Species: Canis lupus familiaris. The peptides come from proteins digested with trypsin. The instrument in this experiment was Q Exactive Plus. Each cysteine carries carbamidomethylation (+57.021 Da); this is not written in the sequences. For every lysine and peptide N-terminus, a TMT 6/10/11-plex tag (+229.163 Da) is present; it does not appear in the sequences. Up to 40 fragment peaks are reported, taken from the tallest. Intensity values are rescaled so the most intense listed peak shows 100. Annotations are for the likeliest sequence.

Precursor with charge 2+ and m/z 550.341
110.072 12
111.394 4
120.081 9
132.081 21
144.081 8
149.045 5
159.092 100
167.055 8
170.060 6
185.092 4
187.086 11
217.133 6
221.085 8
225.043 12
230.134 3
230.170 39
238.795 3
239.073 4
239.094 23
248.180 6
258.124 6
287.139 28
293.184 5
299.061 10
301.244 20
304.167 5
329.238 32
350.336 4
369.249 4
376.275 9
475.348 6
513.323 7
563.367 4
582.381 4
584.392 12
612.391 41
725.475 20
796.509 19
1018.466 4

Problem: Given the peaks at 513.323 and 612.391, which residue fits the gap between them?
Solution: The spacing comes out at 99.068. That corresponds to valine (V), residue mass 99.068.

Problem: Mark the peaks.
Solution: {"W immonium": 159.09, "int PS": 185.09, "cleaved tag": 230.17, "int AW": 258.12, "a1": 301.24, "y2": 304.17, "b1": 329.24, "b3": 513.32, "a4": 584.39, "b4": 612.39, "b5": 725.48, "b6": 796.51}

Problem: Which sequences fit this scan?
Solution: VPSVLAWV
Conf.: 0.98

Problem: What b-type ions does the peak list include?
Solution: b1, b3, b4, b5 and b6.

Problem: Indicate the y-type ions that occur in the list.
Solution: y2.

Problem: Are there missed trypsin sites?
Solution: The peptide contains none.